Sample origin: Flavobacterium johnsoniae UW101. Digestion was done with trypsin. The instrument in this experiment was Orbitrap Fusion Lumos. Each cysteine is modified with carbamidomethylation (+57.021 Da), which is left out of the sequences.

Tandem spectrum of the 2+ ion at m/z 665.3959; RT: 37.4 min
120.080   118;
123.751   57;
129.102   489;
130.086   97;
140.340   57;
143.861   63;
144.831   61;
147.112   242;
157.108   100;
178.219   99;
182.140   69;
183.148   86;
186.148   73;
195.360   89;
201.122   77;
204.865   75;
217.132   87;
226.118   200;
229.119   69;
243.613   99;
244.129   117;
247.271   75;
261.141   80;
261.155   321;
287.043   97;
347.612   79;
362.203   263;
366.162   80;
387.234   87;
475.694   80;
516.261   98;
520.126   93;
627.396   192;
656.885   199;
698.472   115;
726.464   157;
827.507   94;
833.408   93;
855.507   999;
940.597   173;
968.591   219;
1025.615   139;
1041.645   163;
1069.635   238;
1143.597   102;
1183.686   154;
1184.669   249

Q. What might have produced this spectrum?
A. RFPIIVEITNK (confident)

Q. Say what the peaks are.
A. {"855.51": "b7", "129.10": "y1-H2O", "261.16": "y2", "362.20": "y3", "147.11": "y1", "1069.64": "b9", "968.59": "b8", "656.89": "p-NH3²⁺", "627.40": "b5", "940.60": "a8", "1041.65": "a9", "726.46": "b6", "1183.69": "b10", "120.08": "F immonium", "244.13": "y2-NH3", "698.47": "a6", "130.09": "y1-NH3", "827.51": "a7", "201.12": "internal-VE-CO", "229.12": "internal-VE"}

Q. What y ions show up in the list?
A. y1, y2 and y3.